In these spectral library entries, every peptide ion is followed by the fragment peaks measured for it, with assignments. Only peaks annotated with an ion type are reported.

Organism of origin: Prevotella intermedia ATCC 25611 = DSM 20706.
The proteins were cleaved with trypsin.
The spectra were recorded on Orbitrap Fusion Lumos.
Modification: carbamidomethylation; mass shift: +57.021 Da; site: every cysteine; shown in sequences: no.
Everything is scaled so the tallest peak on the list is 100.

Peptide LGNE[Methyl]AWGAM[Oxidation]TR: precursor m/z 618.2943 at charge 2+
86.096:17 = imm. L/I
159.091:17 = imm. W
171.112:10 = b2
175.118:15 = y1
230.113:11 = internal NE[Methyl]-CO
258.108:14 = internal NE[Methyl]
285.155:40 = b3
315.129:15 = internal GNE[Methyl]
329.145:8 = internal NE[Methyl]A
386.167:11 = internal GNE[Methyl]A
400.219:18 = a4
428.214:12 = b4
482.224:7 = b5-NH3
487.262:34 = y5-CH4SO
494.238:10 = y4
499.250:9 = b5
551.260:79 = y5
609.783:7 = parent-NH3^2
673.341:56 = y6-CH4SO
737.339:100 = y6
744.378:40 = y7-CH4SO
808.375:60 = y7
887.435:9 = y8-CH4SO
951.434:16 = y8
1122.498:10 = y10
Probability: 90%

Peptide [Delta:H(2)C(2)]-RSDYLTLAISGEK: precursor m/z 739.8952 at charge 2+
129.102:36 = y1-H2O
130.086:25 = y1-NH3
147.112:50 = y1
183.124:13 = b1
258.145:20 = y2-H2O
276.155:16 = y2
333.177:46 = y3
385.183:44 = b3
402.198:9 = y4-H2O
420.209:100 = y4
429.229:23 = b7-H2O^2
473.753:16 = b8^2
533.293:28 = y5
604.330:22 = y6
661.330:14 = b5
717.413:10 = y7
730.890:22 = parent-H2O^2
731.390:36 = parent-H2O^2 M+1
744.367:16 = b6-H2O
762.377:28 = b6
818.462:13 = y8
847.466:14 = a7
875.461:36 = b7
918.503:18 = a8
946.498:90 = b8
1031.586:32 = a9
1059.582:40 = b9
1094.607:12 = y10
1095.610:16 = y10 M+1
1118.619:11 = a10
1146.614:18 = b10
1203.634:18 = b11
1204.638:19 = b11 M+1
1304.681:12 = a12
1305.683:13 = a12 M+1
1332.676:27 = b12
1333.680:34 = b12 M+1
Probability: 85%

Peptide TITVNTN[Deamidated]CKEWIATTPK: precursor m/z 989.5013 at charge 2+
129.102:16 = y1-H2O
147.112:14 = y1
173.128:15 = internal TV-CO
187.144:73 = a2
201.123:10 = internal TV
215.139:55 = b2
226.155:17 = y2-H2O
244.165:100 = y2
298.176:38 = b3-H2O
315.166:10 = internal TVN
316.186:33 = b3
345.213:25 = y3
397.245:15 = b4-H2O
446.259:9 = y4
517.298:23 = y5
630.382:11 = y6
725.363:10 = y12^2
782.380:14 = y13^2
816.464:13 = y7
882.435:24 = y15^2
945.505:21 = y8
1162.546:14 = b10
1233.624:14 = y10
1449.702:12 = y12
1563.750:27 = y13
Probability: 99%